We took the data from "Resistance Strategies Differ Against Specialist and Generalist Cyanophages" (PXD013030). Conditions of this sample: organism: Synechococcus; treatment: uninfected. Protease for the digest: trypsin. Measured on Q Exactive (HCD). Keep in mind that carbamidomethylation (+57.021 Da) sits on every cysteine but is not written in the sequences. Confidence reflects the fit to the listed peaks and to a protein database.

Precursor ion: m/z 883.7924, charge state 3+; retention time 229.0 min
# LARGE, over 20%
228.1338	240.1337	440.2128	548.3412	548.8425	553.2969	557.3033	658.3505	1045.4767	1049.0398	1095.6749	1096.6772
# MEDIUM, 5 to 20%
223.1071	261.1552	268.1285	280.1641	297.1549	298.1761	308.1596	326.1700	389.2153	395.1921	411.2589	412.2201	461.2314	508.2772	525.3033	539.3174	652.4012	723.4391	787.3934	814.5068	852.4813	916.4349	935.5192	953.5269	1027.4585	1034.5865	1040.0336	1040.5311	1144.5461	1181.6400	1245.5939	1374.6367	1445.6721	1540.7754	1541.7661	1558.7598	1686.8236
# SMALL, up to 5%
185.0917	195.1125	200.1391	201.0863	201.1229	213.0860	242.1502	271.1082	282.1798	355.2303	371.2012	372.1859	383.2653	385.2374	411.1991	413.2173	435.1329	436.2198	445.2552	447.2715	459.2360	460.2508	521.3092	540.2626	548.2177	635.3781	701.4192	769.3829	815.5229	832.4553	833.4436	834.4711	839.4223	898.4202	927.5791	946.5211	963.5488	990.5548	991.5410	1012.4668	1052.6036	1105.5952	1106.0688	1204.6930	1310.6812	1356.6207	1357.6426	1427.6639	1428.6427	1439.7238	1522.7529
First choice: [-17.0265]-QTLNLPSLLQLAETVEEETPAQNK
Confidence: very strong, 99%
Chemical formula: C115H189N29O42
Monoisotopic mass: 2648.3545 Da
Explained intensity: 63%
Cleavages seen: 18 of 23
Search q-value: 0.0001
Precursor neutral mass: 2648.355 Da
Order not shown by the fragments: Q1-T2, P6-L9, N23-K24
Identified fragments: 185.0917 = a2, 195.1125 = y3++, 200.1391 = int. LN-CO, 201.0863 = int. AE, 201.1229 = int. SL, 213.0860 = b2, 228.1338 = int. LN, 242.1502 = int. LQ, 261.1552 = y2, 297.1549 = int. PAQ, 298.1761 = a3, 308.1596 = b3-H2O, 326.1700 = b3, 355.2303 = int. LLQ, 371.2012 = y3-H2O, 372.1859 = y3-NH3, 389.2153 = y3, 411.1991 = int. PAQN, 411.2589 = int. LPSL, 412.2201 = a4, 440.2128 = b4, 460.2508 = y4, 525.3033 = a5, 539.3174 = int. PSLLQ, 553.2969 = b5, 557.3033 = y5, 652.4012 = int. PSLLQL, 658.3505 = y6, 769.3829 = y7-H2O, 787.3934 = y7, 832.4553 = b8-H2O, 833.4436 = b8-NH3, 898.4202 = y8-H2O, 916.4349 = y8, 946.5211 = b9-NH3, 963.5488 = b9, 1027.4585 = y9-H2O, 1040.0336 = y19-H2O++, 1040.5311 = y19-NH3++, 1045.4767 = y9, 1049.0398 = y19++, 1144.5461 = y10, 1204.6930 = b11, 1245.5939 = y11, 1356.6207 = y12-H2O, 1374.6367 = y12, 1427.6639 = y13-H2O, 1428.6427 = y13-NH3, 1445.6721 = y13, 1558.7598 = y14, 1686.8236 = y15